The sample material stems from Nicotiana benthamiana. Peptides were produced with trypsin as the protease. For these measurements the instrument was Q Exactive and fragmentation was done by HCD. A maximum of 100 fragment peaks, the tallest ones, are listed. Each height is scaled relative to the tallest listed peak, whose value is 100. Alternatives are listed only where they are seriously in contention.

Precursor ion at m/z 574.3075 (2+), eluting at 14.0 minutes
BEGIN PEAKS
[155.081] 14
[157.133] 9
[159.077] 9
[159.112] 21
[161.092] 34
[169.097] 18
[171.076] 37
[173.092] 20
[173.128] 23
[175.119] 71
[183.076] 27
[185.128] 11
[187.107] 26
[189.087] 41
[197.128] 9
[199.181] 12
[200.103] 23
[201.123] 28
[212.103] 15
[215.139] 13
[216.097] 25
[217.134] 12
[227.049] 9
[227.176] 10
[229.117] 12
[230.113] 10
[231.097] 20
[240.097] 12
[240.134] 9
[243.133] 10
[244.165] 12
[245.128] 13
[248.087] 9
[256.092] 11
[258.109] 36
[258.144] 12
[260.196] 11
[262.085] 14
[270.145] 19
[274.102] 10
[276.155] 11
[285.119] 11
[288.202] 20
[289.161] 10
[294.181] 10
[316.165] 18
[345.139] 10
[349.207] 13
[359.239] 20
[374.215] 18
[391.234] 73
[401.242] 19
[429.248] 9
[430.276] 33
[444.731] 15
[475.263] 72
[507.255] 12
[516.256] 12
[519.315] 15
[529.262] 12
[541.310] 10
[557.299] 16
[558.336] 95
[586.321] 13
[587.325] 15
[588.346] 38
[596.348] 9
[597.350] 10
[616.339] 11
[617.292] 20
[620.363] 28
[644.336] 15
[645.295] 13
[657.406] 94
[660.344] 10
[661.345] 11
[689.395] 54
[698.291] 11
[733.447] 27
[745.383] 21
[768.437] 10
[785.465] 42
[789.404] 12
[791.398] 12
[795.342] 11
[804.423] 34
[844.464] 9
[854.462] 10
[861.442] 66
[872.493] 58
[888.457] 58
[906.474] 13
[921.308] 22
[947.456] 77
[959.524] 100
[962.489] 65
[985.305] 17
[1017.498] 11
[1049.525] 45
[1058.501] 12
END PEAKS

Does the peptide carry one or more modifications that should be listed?
None.

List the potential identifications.
* STSSQVQAAIR, probability 0.99

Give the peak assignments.
  161.092 a2
  171.076 b2-H2O
  175.119 y1
  189.087 b2
  258.109 b3-H2O
  288.202 y2
  345.139 b4-H2O
  359.239 y3
  430.276 y4
  541.310 y5-NH3
  558.336 y5
  657.406 y6
  768.437 y7-NH3
  785.465 y7
  872.493 y8
  959.524 y9

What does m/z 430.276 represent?
At m/z 430.276 the ion is y4, which denotes the last 4 residues (AAIR), charge 1+.

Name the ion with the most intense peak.
At m/z 959.524 the ion is y9, which denotes the last 9 residues (SSQVQAAIR), charge 1+.

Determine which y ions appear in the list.
y1, y2, y3, y4, y5, y6, y7, y8 and y9.

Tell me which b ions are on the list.
b2.